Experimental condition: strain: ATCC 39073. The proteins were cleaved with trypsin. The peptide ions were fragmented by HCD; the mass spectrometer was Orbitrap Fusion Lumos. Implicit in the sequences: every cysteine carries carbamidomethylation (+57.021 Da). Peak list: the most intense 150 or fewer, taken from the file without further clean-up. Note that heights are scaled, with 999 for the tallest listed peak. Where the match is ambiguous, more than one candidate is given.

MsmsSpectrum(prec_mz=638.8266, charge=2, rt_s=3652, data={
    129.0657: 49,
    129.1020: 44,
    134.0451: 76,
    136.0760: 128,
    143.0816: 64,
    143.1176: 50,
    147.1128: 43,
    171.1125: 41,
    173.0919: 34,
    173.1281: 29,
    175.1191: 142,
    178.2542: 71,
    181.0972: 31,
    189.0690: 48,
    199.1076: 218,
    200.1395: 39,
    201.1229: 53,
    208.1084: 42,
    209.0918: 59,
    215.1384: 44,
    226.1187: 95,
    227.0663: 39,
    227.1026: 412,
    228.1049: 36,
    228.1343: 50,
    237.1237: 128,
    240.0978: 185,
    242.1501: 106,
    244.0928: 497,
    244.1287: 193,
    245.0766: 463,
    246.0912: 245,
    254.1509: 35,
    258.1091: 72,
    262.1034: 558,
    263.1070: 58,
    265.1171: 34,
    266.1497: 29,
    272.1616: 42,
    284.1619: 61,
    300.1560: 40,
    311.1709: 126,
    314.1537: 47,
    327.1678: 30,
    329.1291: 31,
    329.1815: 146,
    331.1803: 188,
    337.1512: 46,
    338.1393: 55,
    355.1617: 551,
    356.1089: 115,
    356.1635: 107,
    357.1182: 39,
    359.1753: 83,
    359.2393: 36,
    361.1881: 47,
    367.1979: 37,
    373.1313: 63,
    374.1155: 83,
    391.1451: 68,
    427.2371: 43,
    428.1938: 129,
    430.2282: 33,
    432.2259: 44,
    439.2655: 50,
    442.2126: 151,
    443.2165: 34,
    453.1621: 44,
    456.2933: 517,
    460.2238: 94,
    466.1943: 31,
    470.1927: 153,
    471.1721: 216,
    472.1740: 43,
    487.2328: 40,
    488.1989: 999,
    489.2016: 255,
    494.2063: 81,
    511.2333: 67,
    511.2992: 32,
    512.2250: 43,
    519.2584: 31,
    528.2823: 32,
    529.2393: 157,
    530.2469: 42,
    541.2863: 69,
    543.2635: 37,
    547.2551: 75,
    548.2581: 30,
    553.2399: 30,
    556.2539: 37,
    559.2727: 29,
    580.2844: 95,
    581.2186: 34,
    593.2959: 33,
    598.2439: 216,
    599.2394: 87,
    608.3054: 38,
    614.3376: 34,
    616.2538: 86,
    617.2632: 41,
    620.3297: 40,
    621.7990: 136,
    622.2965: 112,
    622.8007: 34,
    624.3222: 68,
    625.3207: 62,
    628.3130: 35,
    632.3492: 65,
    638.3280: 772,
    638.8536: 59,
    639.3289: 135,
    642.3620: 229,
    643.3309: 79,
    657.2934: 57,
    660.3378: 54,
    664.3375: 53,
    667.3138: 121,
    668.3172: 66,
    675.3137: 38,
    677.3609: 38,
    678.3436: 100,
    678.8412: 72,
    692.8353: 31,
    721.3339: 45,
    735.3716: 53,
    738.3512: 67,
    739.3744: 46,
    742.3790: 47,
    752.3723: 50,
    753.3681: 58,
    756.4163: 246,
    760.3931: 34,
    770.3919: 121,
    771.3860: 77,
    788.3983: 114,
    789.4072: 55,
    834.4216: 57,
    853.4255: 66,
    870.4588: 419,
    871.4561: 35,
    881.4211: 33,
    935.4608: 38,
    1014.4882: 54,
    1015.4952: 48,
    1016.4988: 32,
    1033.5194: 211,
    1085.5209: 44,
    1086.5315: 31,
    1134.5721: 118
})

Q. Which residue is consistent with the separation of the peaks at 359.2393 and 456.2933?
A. The step is 97.0540; proline (P) has residue mass 97.0528 and matches it.

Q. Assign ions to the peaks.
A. 456.29 [y4], 870.46 [y7], 756.42 [y6], 1033.52 [y8], 244.13 [b3], 175.12 [y1], 136.08 [Imm-Y], 1134.57 [y9], 226.12 [b3-H2O], 853.43 [y7-NH3], 143.08 [b2], 439.27 [y4-NH3], 512.23 [int NNWP], 359.24 [y3], 871.46 [y7+i], 559.27 [y9-NH3(2+)]

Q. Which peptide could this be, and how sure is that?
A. AATYNNWPALR - high, 99%